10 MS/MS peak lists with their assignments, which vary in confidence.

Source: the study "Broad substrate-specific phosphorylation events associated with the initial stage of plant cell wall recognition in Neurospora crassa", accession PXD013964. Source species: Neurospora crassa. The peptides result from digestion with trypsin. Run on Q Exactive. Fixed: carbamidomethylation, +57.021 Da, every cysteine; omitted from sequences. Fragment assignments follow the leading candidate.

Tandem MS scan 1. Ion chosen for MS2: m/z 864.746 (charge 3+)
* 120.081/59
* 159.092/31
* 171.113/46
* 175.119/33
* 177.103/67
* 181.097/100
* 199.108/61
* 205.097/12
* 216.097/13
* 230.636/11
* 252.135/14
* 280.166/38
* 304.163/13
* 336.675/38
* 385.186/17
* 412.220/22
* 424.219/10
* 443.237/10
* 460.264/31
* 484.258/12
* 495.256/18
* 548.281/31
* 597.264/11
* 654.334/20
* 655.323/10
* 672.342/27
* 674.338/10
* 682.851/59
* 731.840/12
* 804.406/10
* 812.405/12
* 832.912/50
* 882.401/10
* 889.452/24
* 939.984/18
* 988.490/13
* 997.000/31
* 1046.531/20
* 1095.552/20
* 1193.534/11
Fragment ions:
175.119 y1 +R
304.163 y2 +E
460.264 y3 +R
230.636 y3^2+
672.342 y5 +PD
336.675 y5^2+
1193.534 y10
597.264 y10^2+
731.840 y13^2+ +PTA
205.097 b2 +GF
443.237 y3-NH3
654.334 y5-H2O
655.323 y5-NH3
812.405 y7-H3PO4
1095.552 y10-H3PO4
548.281 y10-H3PO4^2+
682.851 y13-H3PO4^2+
804.406 y15-H3PO4^2+
832.912 y16-H3PO4^2+
889.452 y17-H3PO4^2+
939.984 y18-H3PO4^2+
997.000 y19-H3PO4^2+
1046.531 y20-H3PO4^2+
385.186 b4-H2O
484.258 b5-H2O
177.103 a2
171.113 LG internal
181.097 PT-H2O internal
199.108 PT internal
216.097 NT internal
412.220 PTVN internal
120.081 imm. F
159.092 imm. W
Putative peptide: GFPTVNTLGGWPTAPSVGT(ph)PDRER, very likely; alternatively GFPTVNTLGGWPTAPS(ph)VGTPDRER, long shot
The doubt is over which residue is modified.
PTMs: phosphorylation on T19
Explained intensity: 89%
Order taken from the database: G1-F2, P3-W11, P12-A14, P15-T19, P20-D21

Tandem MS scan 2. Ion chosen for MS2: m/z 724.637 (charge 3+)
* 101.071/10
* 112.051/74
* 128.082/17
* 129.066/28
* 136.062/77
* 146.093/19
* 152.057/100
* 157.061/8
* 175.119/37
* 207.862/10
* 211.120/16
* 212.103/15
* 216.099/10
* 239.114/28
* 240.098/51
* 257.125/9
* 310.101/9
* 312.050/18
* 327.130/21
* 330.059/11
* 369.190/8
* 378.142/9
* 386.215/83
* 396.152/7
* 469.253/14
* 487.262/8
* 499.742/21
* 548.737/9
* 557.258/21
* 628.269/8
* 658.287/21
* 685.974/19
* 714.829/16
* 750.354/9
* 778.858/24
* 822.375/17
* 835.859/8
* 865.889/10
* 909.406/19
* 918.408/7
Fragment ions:
175.119 y1 +R
386.215 y3 +PN
487.262 y4 +T
257.125 b2 +QQ
369.190 y3-NH3
469.253 y4-H2O
499.742 y9-H3PO4^2+
557.258 y10-H3PO4^2+
658.287 y12-H3PO4^2+
714.829 y13-H3PO4^2+
778.858 y15-H3PO4^2+
822.375 y16-H3PO4^2+
865.889 y17-H3PO4^2+
909.406 y18-H3PO4^2+
239.114 b2-H2O
240.098 b2-NH3
327.130 b3-NH3
628.269 b7-H2O
101.071 a1
129.066 GA internal
212.103 PN internal
216.099 QS internal
Putative peptide: QQSSSGAISDDNS(ph)GRDTPNR, toss-up; alternatively QQSSSGAISDDNSGRDT(ph)PNR, toss-up
The doubt is over which residue is modified.

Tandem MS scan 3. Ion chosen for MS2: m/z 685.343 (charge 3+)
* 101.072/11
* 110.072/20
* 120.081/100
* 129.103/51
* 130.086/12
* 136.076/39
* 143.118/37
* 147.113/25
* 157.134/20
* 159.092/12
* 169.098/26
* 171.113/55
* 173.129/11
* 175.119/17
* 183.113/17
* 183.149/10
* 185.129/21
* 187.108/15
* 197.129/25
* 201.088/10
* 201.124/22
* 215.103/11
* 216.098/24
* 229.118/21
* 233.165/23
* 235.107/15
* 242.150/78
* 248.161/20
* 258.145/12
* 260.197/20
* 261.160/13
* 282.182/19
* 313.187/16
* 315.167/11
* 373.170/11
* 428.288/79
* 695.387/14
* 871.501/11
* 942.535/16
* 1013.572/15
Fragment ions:
147.113 y1 +K
248.161 y2 +T
229.118 b2 +ID
129.103 y1-H2O
130.086 y1-NH3
201.124 a2
101.072 imm. Q
136.076 imm. Y
159.092 imm. W
Putative peptide: IDVSQVYDSWEQIKDTK, toss-up

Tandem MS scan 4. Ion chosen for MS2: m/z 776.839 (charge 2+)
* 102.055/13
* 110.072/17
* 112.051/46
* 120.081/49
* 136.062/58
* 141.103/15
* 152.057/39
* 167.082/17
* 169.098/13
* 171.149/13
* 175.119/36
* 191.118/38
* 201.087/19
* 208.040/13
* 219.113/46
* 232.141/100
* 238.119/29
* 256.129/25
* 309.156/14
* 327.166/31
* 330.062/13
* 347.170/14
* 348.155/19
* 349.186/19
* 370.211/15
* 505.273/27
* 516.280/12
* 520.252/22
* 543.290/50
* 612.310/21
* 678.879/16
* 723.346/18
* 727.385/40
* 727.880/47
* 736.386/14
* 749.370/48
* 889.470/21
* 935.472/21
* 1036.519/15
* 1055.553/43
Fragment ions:
175.119 y1 +R
232.141 y2 +G
347.170 y3 +D
543.290 y5 +PV
219.113 b2 +FA
348.155 b3 +E
612.310 y6-H3PO4
749.370 y7-H3PO4
935.472 y9-H3PO4
1036.519 y10-H3PO4
191.118 a2
201.087 AE internal
102.055 imm. E
110.072 imm. H
120.081 imm. F
Putative peptide: FAEATSVHS(ph)PVDGR, very likely
PTMs: phosphorylation on S9
Explained intensity: 45%
Order taken from the database: F1-A2, A4-S9, P10-V11

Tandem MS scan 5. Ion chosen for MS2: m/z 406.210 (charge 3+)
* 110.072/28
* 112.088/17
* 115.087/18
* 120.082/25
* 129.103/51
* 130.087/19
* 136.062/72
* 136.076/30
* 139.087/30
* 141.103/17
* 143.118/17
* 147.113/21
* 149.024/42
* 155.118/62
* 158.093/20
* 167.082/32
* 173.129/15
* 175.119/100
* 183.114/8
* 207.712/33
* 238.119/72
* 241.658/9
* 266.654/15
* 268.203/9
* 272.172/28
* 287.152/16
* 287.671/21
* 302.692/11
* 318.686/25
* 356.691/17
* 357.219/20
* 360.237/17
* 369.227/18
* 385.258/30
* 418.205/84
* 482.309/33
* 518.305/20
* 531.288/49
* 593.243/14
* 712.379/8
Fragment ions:
175.119 y1 +R
385.258 y3 +PI
482.309 y4 +P
241.658 y4^2+
593.243 b5
158.093 y1-NH3
112.088 imm. R-NH3
Putative peptide: TRS(ph)PAAAPPIR, likely; alternatively T(ph)RSPAAAPPIR, long shot
The doubt is over which residue is modified.

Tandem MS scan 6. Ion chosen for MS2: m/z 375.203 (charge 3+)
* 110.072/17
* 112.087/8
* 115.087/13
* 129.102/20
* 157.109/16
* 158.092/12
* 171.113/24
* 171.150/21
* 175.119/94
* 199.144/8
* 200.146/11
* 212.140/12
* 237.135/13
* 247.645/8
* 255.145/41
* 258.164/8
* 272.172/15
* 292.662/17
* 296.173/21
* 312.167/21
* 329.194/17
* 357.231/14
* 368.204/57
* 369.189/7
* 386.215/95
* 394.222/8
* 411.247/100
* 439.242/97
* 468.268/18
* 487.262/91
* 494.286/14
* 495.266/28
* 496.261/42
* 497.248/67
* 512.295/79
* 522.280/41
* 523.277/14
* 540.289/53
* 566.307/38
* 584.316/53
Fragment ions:
175.119 y1 +R
272.172 y2 +P
329.194 y3 +G
386.215 y4 +G
487.262 y5 +T
584.316 y6 +P
292.662 y6^2+
368.204 b4
439.242 b5 +A
540.289 b6 +T
157.109 y1-H2O
158.092 y1-NH3
255.145 y2-NH3
312.167 y3-NH3
369.189 y4-NH3
566.307 y6-H2O
237.135 b2-NH3
522.280 b6-H2O
411.247 a5
512.295 a6
112.087 imm. R-NH3
Putative peptide: RPGGATPTGGPR, near certain
PTMs: none
Explained intensity: 72%
Order taken from the database: R1-G4

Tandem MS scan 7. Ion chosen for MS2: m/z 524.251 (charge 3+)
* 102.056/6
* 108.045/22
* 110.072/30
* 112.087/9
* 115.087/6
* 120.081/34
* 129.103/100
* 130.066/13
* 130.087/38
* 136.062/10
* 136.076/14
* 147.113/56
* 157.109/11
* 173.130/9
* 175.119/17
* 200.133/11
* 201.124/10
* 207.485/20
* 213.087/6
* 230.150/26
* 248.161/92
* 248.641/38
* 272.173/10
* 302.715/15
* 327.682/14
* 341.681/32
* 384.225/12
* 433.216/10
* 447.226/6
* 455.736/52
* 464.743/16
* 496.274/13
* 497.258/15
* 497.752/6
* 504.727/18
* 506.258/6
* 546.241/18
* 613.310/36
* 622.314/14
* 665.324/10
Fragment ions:
147.113 y1 +K
248.161 y2 +T
157.109 b2^2+ +RR
504.727 b7^2+
129.103 y1-H2O
130.087 y1-NH3
230.150 y2-H2O
496.274 b4-H3PO4
248.641 b4-H3PO4^2+
341.681 b5-H3PO4^2+
455.736 b7-H3PO4^2+
506.258 b8-H3PO4^2+
546.241 b8-H2O^2+
613.310 b10-H3PO4^2+
173.130 TV-CO internal
201.124 TV internal
112.087 imm. R-NH3
Putative peptide: RRNS(ph)WIDTVDTK, near certain
PTMs: phosphorylation on S4
Explained intensity: 64%
Order taken from the database: N3-D7, T8-D10

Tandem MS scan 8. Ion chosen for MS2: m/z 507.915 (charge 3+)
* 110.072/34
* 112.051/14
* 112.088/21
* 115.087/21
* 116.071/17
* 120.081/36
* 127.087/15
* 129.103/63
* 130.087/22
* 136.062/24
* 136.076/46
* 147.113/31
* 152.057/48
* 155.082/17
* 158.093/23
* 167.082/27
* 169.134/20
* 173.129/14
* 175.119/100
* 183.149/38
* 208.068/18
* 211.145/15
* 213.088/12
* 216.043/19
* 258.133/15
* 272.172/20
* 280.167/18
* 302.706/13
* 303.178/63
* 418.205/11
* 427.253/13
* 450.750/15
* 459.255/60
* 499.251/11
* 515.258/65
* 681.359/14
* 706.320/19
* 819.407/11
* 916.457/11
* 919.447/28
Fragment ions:
175.119 y1 +R
303.178 y3 +AG
418.205 y4 +D
515.258 y5 +P
258.133 y5^2+
158.093 y1-NH3
499.251 b5-H2O
112.088 imm. R-NH3
Putative peptide: KSVDSLS(ph)PIPDAGR, likely; alternatively KSVDS(ph)LSPIPDAGR, long shot; alternatively KS(ph)VDSLSPIPDAGR, long shot
The doubt is over which residue is modified.

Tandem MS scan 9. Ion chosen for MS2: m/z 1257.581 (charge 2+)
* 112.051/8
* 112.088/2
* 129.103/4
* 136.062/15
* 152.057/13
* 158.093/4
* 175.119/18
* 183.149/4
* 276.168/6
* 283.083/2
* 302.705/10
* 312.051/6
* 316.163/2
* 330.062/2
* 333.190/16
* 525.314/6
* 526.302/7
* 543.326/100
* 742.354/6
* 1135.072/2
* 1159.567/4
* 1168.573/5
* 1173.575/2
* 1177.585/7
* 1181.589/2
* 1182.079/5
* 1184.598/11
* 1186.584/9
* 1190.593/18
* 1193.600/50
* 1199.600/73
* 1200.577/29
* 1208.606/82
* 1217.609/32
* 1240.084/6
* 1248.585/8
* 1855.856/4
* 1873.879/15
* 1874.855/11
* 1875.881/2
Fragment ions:
175.119 y1 +R
276.168 y2 +T
333.190 y3 +G
543.326 y5 +PI
742.354 b7
158.093 y1-NH3
316.163 y3-NH3
525.314 y5-H2O
526.302 y5-NH3
1873.879 b19-H3PO4
1208.606 parent-H3PO4^2+
1248.585 parent-H2O^2+
112.088 imm. R-NH3
Putative peptide: ENTSGPRPYAQTGVSGTST(ph)PIGTR, toss-up; alternatively ENTSGPRPYAQTGVS(ph)GTSTPIGTR, long shot
The doubt is over which residue is modified.

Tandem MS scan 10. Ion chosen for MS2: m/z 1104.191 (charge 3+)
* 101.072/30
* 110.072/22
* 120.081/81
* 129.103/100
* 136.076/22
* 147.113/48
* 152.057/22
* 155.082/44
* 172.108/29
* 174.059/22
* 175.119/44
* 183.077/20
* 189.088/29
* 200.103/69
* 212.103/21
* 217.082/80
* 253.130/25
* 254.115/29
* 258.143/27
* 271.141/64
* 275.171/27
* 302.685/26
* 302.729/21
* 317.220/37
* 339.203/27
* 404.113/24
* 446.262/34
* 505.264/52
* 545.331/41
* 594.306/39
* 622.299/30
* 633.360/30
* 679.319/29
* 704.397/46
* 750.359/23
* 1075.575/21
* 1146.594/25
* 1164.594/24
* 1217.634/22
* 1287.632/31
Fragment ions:
147.113 y1 +K
275.171 y2 +Q
505.264 y4 +TE
253.130 y4^2+
633.360 y5 +K
704.397 y6 +A
1075.575 y9 +EEI
1146.594 y10 +A
1217.634 y11 +A
1287.632 y24^2+
200.103 b2 +QA
271.141 b3 +A
129.103 y1-H2O
258.143 y2-NH3
183.077 b2-NH3
254.115 b3-NH3
101.072 a1
172.108 a2
Putative peptide: QAALS(ph)WGATEGQAELKDEQAAEEIAKTEQK, very likely
PTMs: phosphorylation on S5
Explained intensity: 48%
Order taken from the database: Q1-A2, L4-W6, G7-Q19, E22-I24, T27-E28